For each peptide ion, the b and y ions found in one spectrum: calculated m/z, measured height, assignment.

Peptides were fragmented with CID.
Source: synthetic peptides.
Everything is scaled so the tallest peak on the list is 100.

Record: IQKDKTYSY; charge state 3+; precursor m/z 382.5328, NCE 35
482.759 100 (b8++); 182.081 50 (y1); 516.753 27 (y8++); 242.150 17 (b2); 452.724 15 (y7++);
439.243 11 (b7++); 269.113 9 (y2); 243.140 3 (b4++); 307.187 2 (b5++); 357.711 2 (b6++);
485.272 2 (b4); 432.177 1 (y3); 661.319 1 (y5); 776.346 1 (y6); 533.224 1 (y4);
613.367 1 (b5); 714.414 1 (b6); 904.441 1 (y7); 185.626 1 (b3++); 331.163 1 (y5++)

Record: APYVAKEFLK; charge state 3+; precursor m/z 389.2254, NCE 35
547.816 100 (y9++); 499.289 39 (y8++); 417.758 5 (y7++); 169.097 4 (b2); 368.224 4 (y6++);
536.308 2 (y4); 502.266 2 (b5); 735.440 2 (y6); 147.113 2 (y1); 431.229 1 (b4);
407.265 1 (y3); 510.282 1 (b9++); 380.205 1 (b7++); 332.160 1 (b3); 834.508 1 (y7);
630.361 1 (b6); 315.684 1 (b6++); 664.403 1 (y5); 453.740 1 (b8++); 268.658 1 (y4++);
260.197 1 (y2); 906.472 1 (b8); 997.572 1 (y8); 759.404 1 (b7)

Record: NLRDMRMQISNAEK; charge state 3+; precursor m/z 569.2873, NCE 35
604.300 100 (y10++); 780.375 53 (b13++); 499.262 51 (b4); 715.853 18 (b12++); 789.410 11 (y7);
680.335 10 (b11++); 548.267 5 (y5); 661.352 3 (y6); 661.813 3 (y11++); 538.779 2 (y9++);
393.706 2 (b6++); 461.235 2 (y4); 523.255 2 (b8++); 579.797 1 (b9++); 276.155 1 (y2);
920.451 1 (y8); 739.864 1 (y12++); 459.226 1 (b7++); 384.235 1 (b3); 395.209 1 (y7++);
228.134 1 (b2); 347.193 1 (y3); 796.406 1 (y13++); 630.303 1 (b5); 786.404 1 (b6);
231.121 1 (y4++); 331.179 1 (y6++); 1045.503 1 (b8); 1158.587 1 (b9); 917.444 1 (b7);
250.135 1 (b4++); 1207.592 1 (y10)

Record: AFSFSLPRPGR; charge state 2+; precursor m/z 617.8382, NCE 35
582.320 100 (y10++); 582.347 100 (y5); 508.785 57 (y9++); 906.483 56 (b8); 329.193 50 (y3);
782.463 21 (y7); 391.735 20 (y7++); 465.269 18 (y8++); 1060.557 17 (b10); 306.145 16 (b3);
348.219 12 (y6++); 219.113 12 (b2); 540.245 11 (b5); 695.431 11 (y6); 1016.564 10 (y9);
453.213 10 (b4); 502.272 10 (b9++); 291.677 9 (y5++); 485.294 8 (y4); 929.532 6 (y8);
653.329 6 (b6); 750.382 5 (b7); 530.782 4 (b10++); 175.119 3 (y1); 1003.536 2 (b9);
232.140 2 (y2)

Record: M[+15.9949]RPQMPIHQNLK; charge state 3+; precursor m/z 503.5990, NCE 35
425.251 100 (y7++); 639.357 93 (y5); 660.296 91 (b5); 681.842 87 (b11++); 625.300 75 (b10++);
849.494 61 (y7); 529.255 61 (b4); 320.182 38 (y5++); 379.178 34 (b6++); 490.771 24 (y8++);
870.432 24 (b7); 752.441 19 (y6); 603.327 19 (y10++); 568.279 17 (b9++); 330.651 13 (b5++);
374.240 12 (y3); 401.197 9 (b3); 147.113 7 (y1); 265.131 7 (b4++); 201.102 6 (b3++);
260.197 6 (y2); 304.144 5 (b2); 554.800 5 (y9++); 1007.491 3 (b8); 757.348 2 (b6);
980.535 1 (y8); 1249.593 1 (b10); 1205.646 1 (y10)

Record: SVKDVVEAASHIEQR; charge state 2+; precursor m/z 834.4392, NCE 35
1040.512 100 (y9); 1139.580 88 (y10); 911.469 79 (y8); 769.395 75 (y6); 741.389 72 (y13++);
682.363 41 (y5); 1365.701 35 (b13); 1238.649 31 (y11); 529.298 30 (b5); 1236.658 29 (b12);
1353.676 29 (y12); 430.230 27 (b4); 840.432 25 (y7); 899.483 25 (b9); 303.178 23 (y2);
677.341 23 (y12++); 545.304 22 (y4); 1123.574 22 (b11); 432.220 21 (y3); 628.366 21 (b6);
757.409 19 (b7); 986.515 17 (b10); 683.354 12 (b13++); 1493.759 8 (b14); 619.828 5 (y11++);
570.294 4 (y10++); 315.203 3 (b3); 1481.771 3 (y13); 747.383 3 (b14++); 562.291 3 (b11++);
493.761 2 (b10++); 456.238 2 (y8++); 828.446 2 (b8); 379.208 2 (b7++); 618.833 2 (b12++);
450.245 1 (b9++); 520.760 1 (y9++)

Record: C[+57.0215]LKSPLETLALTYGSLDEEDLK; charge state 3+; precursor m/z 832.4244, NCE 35
748.336 100 (y6); 1005.474 85 (y9); 504.266 65 (y4); 1175.080 57 (b21++); 1118.538 53 (b20++);
633.309 46 (y5); 948.452 44 (y8); 774.411 43 (b14++); 1061.025 36 (b19++); 996.503 35 (b18++);
817.927 30 (b15++); 861.420 30 (y7); 745.900 29 (b13++); 664.368 27 (b12++); 1113.597 26 (b10);
1168.537 26 (y10); 557.302 23 (b10++); 727.357 23 (y13++); 613.844 21 (b11++); 1047.528 20 (y19++);
691.838 19 (y12++); 783.898 16 (y14++); 1042.560 16 (b9); 874.469 15 (b16++); 375.224 14 (y3);
1004.012 14 (y18++); 929.476 11 (b8); 898.944 11 (y16++); 521.784 10 (b9++); 1111.576 10 (y20++);
635.296 9 (y11++); 586.302 9 (b5); 699.386 7 (b6); 489.249 7 (b4); 1269.584 7 (y11);
260.197 6 (y2); 402.217 6 (b3); 1226.681 4 (b11); 374.672 4 (y6++); 1168.118 4 (y21++);
465.242 4 (b8++); 245.128 3 (b4++); 1382.669 3 (y12); 1490.792 3 (b13); 584.772 3 (y10++);
503.240 3 (y9++); 350.197 2 (b6++); 474.730 2 (y8++); 1566.790 2 (y14); 1453.706 2 (y13);
293.655 2 (b5++); 1327.729 1 (b12); 274.122 1 (b2); 431.214 1 (y7++); 317.158 1 (y5++);
1547.814 1 (b14); 1634.846 1 (b15)

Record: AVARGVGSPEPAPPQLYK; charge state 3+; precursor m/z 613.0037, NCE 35
457.261 100 (y8++); 924.490 63 (b10); 462.749 48 (b10++); 913.514 45 (y8); 745.424 36 (y6);
546.793 36 (b12++); 698.394 29 (b8); 570.308 29 (y10++); 373.216 19 (y6++); 511.275 6 (b11++);
595.320 5 (b13++); 554.341 5 (b6); 845.949 4 (b17++); 833.949 4 (y16++); 398.227 4 (b9++);
398.251 4 (b4); 816.461 3 (y7); 1092.580 3 (b12); 642.335 2 (y12++); 764.418 2 (b16++);
455.272 2 (b5); 648.372 1 (y5); 1042.557 1 (y9); 551.319 1 (y4); 798.431 1 (y15++);
310.176 1 (y2); 423.260 1 (y3); 521.782 1 (y9++); 349.701 1 (b8++); 720.380 1 (y14++);
795.447 1 (b9); 228.140 1 (b5++); 242.150 1 (b3); 707.875 1 (b15++); 1139.609 1 (y10);
883.483 1 (y17++); 408.734 1 (y7++); 1021.543 1 (b11); 212.134 1 (y3++); 276.163 1 (y4++);
1189.632 1 (b13); 613.824 1 (y11++); 1286.685 1 (b14)

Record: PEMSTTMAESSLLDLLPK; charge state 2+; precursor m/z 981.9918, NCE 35
1185.672 100 (y11); 1114.635 63 (y10); 1316.713 57 (y12); 1417.761 42 (y13); 1719.818 33 (b16);
898.561 32 (y8); 585.361 31 (y5); 1606.734 30 (b15); 1493.650 24 (b14); 698.445 20 (y6);
811.529 19 (y7); 1518.808 18 (y14); 470.334 18 (y4); 1605.840 17 (y15); 357.250 16 (y3);
849.348 15 (b8); 358.143 15 (b3); 778.311 11 (b7); 1378.623 11 (b13); 1065.423 10 (b10);
647.271 10 (b6); 1736.881 10 (y16); 445.175 7 (b4); 1265.539 6 (b12); 593.340 5 (y11++);
1152.455 5 (b11); 985.593 5 (y9); 803.424 5 (y15++); 933.465 4 (y17++); 546.223 4 (b5);
868.944 3 (y16++); 709.384 1 (y13++); 1816.871 1 (b17); 493.300 1 (y9++); 1865.923 1 (y17)

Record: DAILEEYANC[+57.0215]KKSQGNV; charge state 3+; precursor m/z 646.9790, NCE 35
820.391 100 (y14++); 763.849 44 (y13++); 876.933 30 (y15++); 699.328 15 (y12++); 911.425 13 (b16++);
300.155 13 (b3); 517.756 11 (y9++); 912.451 7 (y16++); 413.239 6 (b4); 553.275 6 (y10++);
542.282 4 (b5); 905.425 4 (b8); 634.806 4 (y11++); 632.336 3 (y6); 825.893 2 (b14++);
460.735 2 (y8++); 187.071 1 (b2); 834.388 1 (b7); 671.325 1 (b6); 761.864 1 (b13++);
417.209 1 (y4); 920.462 1 (y8); 718.348 1 (b12++); 504.241 1 (y5); 760.431 1 (y7);
654.300 1 (b11++); 289.151 1 (y3); 232.129 1 (y2); 1105.542 1 (y10); 1019.468 1 (b9);
1179.499 1 (b10); 1307.594 1 (b11); 1034.505 1 (y9)

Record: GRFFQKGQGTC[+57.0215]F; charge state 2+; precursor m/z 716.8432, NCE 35
764.420 100 (b6); 636.325 71 (b5); 949.500 43 (b8); 797.361 31 (y7); 326.117 29 (y2);
669.266 27 (y6); 508.267 26 (b4); 634.304 22 (b11++); 821.442 16 (b7); 1006.522 16 (b9);
1107.569 14 (b10); 1219.556 8 (y10); 554.288 8 (b10++); 925.420 7 (y8); 484.186 6 (y4);
612.245 6 (y5); 536.748 6 (y9++); 361.198 5 (b3); 1072.488 5 (y9); 427.165 4 (y3);
214.130 3 (b2); 463.213 3 (y8++); 475.254 3 (b8++); 688.332 2 (y11++); 503.764 2 (b9++);
610.282 1 (y10++); 411.224 1 (b7++); 399.184 1 (y7++); 1267.600 1 (b11)